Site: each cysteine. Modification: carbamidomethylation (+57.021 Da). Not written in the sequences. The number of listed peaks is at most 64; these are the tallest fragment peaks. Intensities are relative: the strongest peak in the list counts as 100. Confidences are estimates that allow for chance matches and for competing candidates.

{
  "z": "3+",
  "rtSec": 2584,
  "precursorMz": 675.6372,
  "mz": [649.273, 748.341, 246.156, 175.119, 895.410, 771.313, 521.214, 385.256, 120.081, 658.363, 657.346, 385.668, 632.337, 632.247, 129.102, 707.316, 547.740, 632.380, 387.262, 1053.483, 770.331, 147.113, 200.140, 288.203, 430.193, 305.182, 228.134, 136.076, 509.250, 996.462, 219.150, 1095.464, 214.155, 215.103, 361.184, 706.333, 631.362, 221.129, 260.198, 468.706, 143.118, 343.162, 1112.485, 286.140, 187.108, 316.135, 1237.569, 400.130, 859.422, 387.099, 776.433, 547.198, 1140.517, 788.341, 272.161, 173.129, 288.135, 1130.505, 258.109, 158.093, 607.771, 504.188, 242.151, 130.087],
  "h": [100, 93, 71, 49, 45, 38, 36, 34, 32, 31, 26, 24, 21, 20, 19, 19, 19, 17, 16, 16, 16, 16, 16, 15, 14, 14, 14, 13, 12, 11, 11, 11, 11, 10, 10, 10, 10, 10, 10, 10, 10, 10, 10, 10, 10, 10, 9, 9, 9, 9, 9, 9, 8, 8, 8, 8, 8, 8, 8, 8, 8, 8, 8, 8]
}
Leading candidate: QLFHM(+15.99)DPSGTFVQCDAR, high
Mods: oxidation on M5
Share of listed intensity explained: 61%
Source protein: Proteasome subunit alpha type-5 (PSMA5, P28066)
Matched peaks: imm. F = 120.08 | y1-NH3 = 158.09 | y1 = 175.12 | internal-VQ-CO = 200.14 | a2 = 214.16 | internal-VQ = 228.13 | b2 = 242.15 | y2 = 246.16 | y5-H2O++ = 316.14 | internal-PSGT = 343.16 | y3 = 361.18 | b6-H2O++ = 385.67 | internal-HM(+15.99)D = 400.13 | y4-NH3 = 504.19 | b4-NH3 = 509.25 | y4 = 521.21 | internal-FHM(+15.99)D = 547.20 | y5-NH3 = 632.25 | y5 = 649.27 | y6 = 748.34 | b6-H2O = 770.33 | b6-NH3 = 771.31 | b6 = 788.34 | y7 = 895.41 | y8 = 996.46 | y9 = 1053.48 | b10-H2O = 1112.49 | b10 = 1130.51 | y10 = 1140.52 | y11 = 1237.57

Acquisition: Sample origin: Homo sapiens. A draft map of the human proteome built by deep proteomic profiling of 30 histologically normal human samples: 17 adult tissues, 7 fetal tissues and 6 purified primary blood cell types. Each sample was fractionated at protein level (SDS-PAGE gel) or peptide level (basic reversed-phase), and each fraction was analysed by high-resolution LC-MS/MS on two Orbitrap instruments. The sample: clinical group: histologically normal; time: adult; material: CD4+ T cells; extract: basic reversed-phase peptide fractionation; method: basic reversed-phase fractionation, LTQ Orbitrap Elite; fraction: 19. Note that fragmentation was by HCD.